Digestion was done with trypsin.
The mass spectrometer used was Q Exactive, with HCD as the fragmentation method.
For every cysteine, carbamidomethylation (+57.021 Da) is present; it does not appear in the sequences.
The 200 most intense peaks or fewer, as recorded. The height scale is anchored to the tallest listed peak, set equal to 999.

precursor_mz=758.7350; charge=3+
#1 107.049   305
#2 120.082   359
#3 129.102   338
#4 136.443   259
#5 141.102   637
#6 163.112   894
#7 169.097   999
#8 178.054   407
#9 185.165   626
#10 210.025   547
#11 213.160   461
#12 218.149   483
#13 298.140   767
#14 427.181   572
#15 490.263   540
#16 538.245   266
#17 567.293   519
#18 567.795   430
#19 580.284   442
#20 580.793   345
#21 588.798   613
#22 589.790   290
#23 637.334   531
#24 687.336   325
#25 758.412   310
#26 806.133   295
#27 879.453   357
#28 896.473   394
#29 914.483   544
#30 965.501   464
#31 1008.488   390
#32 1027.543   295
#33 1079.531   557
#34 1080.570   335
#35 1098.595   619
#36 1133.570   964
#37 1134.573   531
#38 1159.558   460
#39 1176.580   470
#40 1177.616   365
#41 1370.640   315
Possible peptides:
#1 VLEDKELSLAPAEELFDR[Deamidated]AK: tentative, 40%
Measured neutral mass: 2273.183 Da
Marked peaks: int(AP) 169.097 | int(PAE) 298.140 | int(AP-CO) 141.102 | a2+ 185.165 | b10+ 1098.595 | y10++ 588.798 | int(PAEE) 427.181 | y9+ 1079.531 | b8+ 914.483 | y4+ 490.263 | y5+ 637.334 | y2+ 218.149 | y10+ 1176.580 | b2+ 213.160 | y10-NH3+ 1159.558 | y10-NH3++ 580.284 | b8-H2O+ 896.473 | y8+ 1008.488 | imm(F) 120.082 | y7+ 879.453 | y1-H2O+ 129.102 | b10-H2O+ 1080.570 | int(PAEELF) 687.336